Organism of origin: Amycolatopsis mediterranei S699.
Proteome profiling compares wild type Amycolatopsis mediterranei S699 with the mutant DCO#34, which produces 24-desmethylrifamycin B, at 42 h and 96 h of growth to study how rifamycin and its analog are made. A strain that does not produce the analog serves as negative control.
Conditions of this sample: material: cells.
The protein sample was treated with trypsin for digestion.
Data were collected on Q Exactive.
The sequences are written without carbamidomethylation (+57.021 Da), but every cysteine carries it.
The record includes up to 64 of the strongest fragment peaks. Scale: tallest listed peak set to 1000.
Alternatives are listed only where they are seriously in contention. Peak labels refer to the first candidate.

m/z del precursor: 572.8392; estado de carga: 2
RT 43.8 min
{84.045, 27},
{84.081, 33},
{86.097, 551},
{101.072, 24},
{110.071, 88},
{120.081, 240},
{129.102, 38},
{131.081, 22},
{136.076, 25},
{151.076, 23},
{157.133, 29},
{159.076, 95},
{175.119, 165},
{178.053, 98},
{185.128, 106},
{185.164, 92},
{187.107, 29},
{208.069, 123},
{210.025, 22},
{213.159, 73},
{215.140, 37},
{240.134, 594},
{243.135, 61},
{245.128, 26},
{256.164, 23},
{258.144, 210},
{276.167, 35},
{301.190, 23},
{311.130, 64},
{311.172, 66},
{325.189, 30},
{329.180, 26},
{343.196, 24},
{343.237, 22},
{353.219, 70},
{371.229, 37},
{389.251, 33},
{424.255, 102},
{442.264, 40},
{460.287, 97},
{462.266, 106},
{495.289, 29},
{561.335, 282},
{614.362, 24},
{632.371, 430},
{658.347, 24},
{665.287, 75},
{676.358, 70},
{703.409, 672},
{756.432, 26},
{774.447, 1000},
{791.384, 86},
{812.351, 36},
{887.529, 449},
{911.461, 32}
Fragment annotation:
774.447: y8
703.409: y7
240.134: b3-H2O
86.097: imm(L/I)
887.529: y9
632.371: y6
561.335: y5
258.144: b3
175.119: y1
185.128: int(LA)
424.255: b5-H2O
460.287: y4
159.076: b2
185.164: int(VL-CO)
213.159: int(VL)
353.219: b4-H2O
442.264: b5
371.229: b4
215.140: int(LT)
276.167: y2
389.251: y3
495.289: b6-H2O
157.133: int(LA-CO)
187.107: int(SV)
614.362: y6-H2O
256.164: int(LAA)
131.081: a2
Likeliest peptide: ASVLAAATALTR (prob. 0.99)
Error: +2.3 ppm
Intensity explained: 78%
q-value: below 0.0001
From protein: Probable cytosol aminopeptidase (RAM_05400, A0A9R0NRZ9)
Protein positions: 154-165
Observed mass: 1143.664 Da
Residues the ladder does not order: A1-S2
Another precursor seems to contribute: HPDSDIFLDDVTVSR [z=3] - y4 462.266, b6 665.287, y6 676.358, y7 791.384, b7 812.351